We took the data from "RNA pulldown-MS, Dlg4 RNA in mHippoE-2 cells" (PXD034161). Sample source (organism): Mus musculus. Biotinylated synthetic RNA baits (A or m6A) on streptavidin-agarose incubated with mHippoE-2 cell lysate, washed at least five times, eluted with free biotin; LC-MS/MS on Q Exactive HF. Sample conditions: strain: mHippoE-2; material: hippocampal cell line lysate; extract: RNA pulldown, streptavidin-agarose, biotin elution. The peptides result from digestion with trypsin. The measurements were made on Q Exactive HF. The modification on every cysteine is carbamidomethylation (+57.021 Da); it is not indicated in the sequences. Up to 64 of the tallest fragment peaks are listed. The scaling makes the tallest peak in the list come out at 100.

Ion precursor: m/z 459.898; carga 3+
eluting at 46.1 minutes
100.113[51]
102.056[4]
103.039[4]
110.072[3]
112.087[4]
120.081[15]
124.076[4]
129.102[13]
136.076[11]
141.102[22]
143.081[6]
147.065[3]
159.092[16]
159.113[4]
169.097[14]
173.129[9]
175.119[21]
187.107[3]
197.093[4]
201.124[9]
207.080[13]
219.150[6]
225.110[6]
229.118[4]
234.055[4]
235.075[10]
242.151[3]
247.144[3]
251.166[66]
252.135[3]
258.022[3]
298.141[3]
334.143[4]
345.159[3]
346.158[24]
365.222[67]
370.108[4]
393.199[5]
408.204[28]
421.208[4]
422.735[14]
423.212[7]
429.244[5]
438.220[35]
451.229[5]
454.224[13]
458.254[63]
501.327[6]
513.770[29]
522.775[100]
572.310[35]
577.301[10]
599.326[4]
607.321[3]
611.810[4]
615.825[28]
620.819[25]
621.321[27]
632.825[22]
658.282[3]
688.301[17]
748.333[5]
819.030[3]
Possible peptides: {"KKCESLEQEAR": "75%", "something unlisted": "25%"}
Interpreted peaks:
100.113[51] "n/a"
102.056[4] "imm E"
103.039[4] "n/a"
110.072[3] "n/a"
112.087[4] "imm R-NH3"
120.081[15] "n/a"
124.076[4] "n/a"
129.102[13] "b2++"
136.076[11] "n/a"
141.102[22] "n/a"
143.081[6] "n/a"
147.065[3] "n/a"
159.092[16] "n/a"
159.113[4] "n/a"
169.097[14] "n/a"
173.129[9] "n/a"
175.119[21] "y1"
187.107[3] "n/a"
197.093[4] "n/a"
201.124[9] "n/a"
207.080[13] "n/a"
219.150[6] "n/a"
225.110[6] "n/a"
229.118[4] "n/a"
234.055[4] "n/a"
235.075[10] "n/a"
242.151[3] "n/a"
247.144[3] "n/a"
251.166[66] "n/a"
252.135[3] "y4++"
258.022[3] "n/a"
298.141[3] "n/a"
334.143[4] "n/a"
345.159[3] "n/a"
346.158[24] "n/a"
365.222[67] "n/a"
370.108[4] "n/a"
393.199[5] "n/a"
408.204[28] "y7-NH3++"
421.208[4] "n/a"
422.735[14] "n/a"
423.212[7] "n/a"
429.244[5] "n/a"
438.220[35] "b7++"
451.229[5] "n/a"
454.224[13] "p-NH3+++"
458.254[63] "n/a"
501.327[6] "n/a"
513.770[29] "n/a"
522.775[100] "n/a"
572.310[35] "n/a"
577.301[10] "n/a"
599.326[4] "n/a"
607.321[3] "n/a"
611.810[4] "n/a"
615.825[28] "n/a"
620.819[25] "n/a"
621.321[27] "n/a"
632.825[22] "n/a"
658.282[3] "n/a"
688.301[17] "n/a"
748.333[5] "n/a"
819.030[3] "n/a"